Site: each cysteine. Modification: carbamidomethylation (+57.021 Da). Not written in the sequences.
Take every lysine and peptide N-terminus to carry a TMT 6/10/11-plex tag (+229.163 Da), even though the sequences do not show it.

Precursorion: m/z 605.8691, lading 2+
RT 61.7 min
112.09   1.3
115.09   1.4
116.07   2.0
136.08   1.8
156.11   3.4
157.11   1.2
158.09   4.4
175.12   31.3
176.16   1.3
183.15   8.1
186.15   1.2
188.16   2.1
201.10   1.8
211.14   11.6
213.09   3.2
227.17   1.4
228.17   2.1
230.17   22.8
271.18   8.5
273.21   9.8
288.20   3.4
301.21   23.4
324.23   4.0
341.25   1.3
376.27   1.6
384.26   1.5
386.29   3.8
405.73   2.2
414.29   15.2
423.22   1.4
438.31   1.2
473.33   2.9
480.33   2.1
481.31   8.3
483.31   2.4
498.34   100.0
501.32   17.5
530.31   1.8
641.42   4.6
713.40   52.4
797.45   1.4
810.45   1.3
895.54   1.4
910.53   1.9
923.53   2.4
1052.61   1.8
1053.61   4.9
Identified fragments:
175.12: y1 +R
288.20: y2 +L
498.34: y4 +PL
797.45: y7 +SPD
910.53: y8 +L
301.21: b1 +A
414.29: b2 +L
501.32: b3 +S
713.40: b5 +PD
810.45: b6 +P
923.53: b7 +L
157.11: y1-18
158.09: y1-17
271.18: y2-17
384.26: y3-17
480.33: y4-18
481.31: y4-17
483.31: b3-18
273.21: a1
386.29: a2
473.33: a3
895.54: a7
183.15: int(PL-28)
211.14: int(PL)
213.09: int(PD)
227.17: int(LL)
324.23: int(PLL)
423.22: int(PDPL)
112.09: immonium R-17
230.17: intact tag
Proposed sequence: ALSPDPLLR (0.99)
Modifications: only the fixed ones
Elemental formula: C52[13C]4H96N13[15N]O15
Precursor mass error: -3.9 ppm
Share of listed intensity explained: 91%
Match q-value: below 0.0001
Protein: Pro-interleukin-16 (Il16, O54824)
Protein positions: 928-936

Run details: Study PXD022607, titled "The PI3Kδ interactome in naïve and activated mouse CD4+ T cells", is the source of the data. The sample comes from Mus musculus. Sample details: material: CD4+ T cell blasts; extract: streptavidin affinity purification; mixed: p110δ-AviTag vs control pull-down, unstimulated vs TCR-stimulated. Proteolytic enzyme: trypsin. Spectra were recorded on Q Exactive Plus using HCD fragmentation.